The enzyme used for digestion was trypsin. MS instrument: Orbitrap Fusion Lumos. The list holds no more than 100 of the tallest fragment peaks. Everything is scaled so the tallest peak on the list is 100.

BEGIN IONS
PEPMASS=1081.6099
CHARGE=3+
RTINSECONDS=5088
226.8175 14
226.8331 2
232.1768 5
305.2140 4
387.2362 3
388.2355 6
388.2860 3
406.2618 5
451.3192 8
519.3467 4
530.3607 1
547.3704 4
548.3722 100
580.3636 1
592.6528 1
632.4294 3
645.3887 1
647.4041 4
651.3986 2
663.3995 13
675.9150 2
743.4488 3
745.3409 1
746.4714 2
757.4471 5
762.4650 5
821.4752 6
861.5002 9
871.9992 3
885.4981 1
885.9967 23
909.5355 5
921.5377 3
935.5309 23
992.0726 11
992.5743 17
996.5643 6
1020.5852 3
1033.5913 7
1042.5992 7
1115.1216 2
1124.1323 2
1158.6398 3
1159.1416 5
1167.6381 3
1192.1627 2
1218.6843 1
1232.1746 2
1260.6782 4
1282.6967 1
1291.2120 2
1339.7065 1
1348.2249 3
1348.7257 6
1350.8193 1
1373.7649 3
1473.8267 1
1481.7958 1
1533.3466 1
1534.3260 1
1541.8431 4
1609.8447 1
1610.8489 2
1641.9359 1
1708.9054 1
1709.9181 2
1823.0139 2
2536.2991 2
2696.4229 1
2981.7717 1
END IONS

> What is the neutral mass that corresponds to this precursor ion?
Subtract 1.00728 from the m/z and multiply the result by 3: 3241.808 Da.

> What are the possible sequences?
[TMTpro]-TLLNDK[TMTpro]GYQEVITYSFVDPK[TMTpro] (prob. 0.99)

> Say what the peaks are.
305.2140 is intact tag, 406.2618 is b1, 451.3192 is y1, 519.3467 is b2, 530.3607 is y2-18, 548.3722 is y2, 632.4294 is b3, 645.3887 is y3-18, 647.4041 is b6(2+), 663.3995 is y3, 675.9150 is b7(2+), 746.4714 is b4, 757.4471 is b8(2+), 762.4650 is y4, 821.4752 is b9(2+), 861.5002 is b5, 885.9967 is b10(2+), 909.5355 is y5, 935.5309 is b11(2+), 992.0726 is b12(2+), 992.5743 is b12(2+) 13C, 996.5643 is y6, 1033.5913 is b13-18(2+), 1042.5992 is b13(2+), 1115.1216 is b14-18(2+), 1124.1323 is b14(2+), 1158.6398 is b15-18(2+), 1159.1416 is b15-17(2+), 1167.6381 is b15(2+), 1232.1746 is b16-18(2+), 1260.6782 is y8, 1339.7065 is b18-17(2+), 1348.2249 is b18(2+), 1348.7257 is b18(2+) 13C, 1350.8193 is b7, 1373.7649 is y9, 1641.9359 is b9